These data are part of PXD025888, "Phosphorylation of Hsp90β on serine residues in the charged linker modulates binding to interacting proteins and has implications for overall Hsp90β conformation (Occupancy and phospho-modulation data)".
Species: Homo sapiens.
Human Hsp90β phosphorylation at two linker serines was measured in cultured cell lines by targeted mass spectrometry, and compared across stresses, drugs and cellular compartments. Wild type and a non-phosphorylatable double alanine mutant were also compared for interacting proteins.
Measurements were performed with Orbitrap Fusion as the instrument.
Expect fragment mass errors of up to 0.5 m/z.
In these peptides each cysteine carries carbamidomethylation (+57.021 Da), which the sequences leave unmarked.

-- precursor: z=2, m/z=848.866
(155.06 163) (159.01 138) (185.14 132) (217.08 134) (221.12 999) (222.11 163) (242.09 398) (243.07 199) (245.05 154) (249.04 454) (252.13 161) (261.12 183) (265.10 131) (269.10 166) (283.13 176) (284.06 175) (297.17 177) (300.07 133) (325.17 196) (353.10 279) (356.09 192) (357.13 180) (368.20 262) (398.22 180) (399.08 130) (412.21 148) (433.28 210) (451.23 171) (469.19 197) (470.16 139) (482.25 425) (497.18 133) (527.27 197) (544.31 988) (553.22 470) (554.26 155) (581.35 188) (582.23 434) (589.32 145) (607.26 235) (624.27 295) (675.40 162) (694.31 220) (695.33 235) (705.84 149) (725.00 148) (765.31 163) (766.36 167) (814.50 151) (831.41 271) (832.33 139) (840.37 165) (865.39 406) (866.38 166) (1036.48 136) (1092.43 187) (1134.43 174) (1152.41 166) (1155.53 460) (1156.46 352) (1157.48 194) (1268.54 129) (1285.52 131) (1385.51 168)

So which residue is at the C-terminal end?
K = lysine.

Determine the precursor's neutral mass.
The neutral mass is 1695.717 Da, from (m/z − 1.00728) × 2.

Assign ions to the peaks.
{"155.06": "y1 +K(+8.01)", "242.09": "y2 +S", "357.13": "y3 +D", "607.26": "y5 +HL", "694.31": "y6 +S", "765.31": "y7 +A", "1156.46": "y10 +DEM(+15.99)", "1285.52": "y11 +E", "725.00": "y12++ +Y", "249.04": "b2 +TF", "412.21": "b3 +Y", "221.12": "a2", "1157.48": "y10 isotope"}

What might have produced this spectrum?
TFYEDEM(+15.99)ASHLDSK(+8.01)
Chance of being right: 0.99

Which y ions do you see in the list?
y1, y2, y3, y5, y6, y7, y10, y11 and y12.

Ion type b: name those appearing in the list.
b2 and b3.